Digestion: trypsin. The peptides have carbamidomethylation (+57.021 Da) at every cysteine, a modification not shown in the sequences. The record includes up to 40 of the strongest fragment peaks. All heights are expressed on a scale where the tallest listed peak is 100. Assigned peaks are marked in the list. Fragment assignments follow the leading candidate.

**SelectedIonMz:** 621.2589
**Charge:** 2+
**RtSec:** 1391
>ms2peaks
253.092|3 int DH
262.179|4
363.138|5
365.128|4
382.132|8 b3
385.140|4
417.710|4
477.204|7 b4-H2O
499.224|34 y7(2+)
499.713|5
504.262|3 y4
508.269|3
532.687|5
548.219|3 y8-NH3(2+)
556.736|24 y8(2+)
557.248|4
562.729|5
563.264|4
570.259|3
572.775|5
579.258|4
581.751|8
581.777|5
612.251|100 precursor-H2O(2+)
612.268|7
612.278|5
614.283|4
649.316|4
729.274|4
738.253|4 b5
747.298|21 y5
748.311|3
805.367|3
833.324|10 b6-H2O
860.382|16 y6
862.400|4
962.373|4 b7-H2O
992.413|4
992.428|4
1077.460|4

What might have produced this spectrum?
1. EDHIY(+79.97)LEDK (0.99)

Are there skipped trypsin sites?
The peptide contains none.

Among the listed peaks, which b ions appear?
b3 and b5.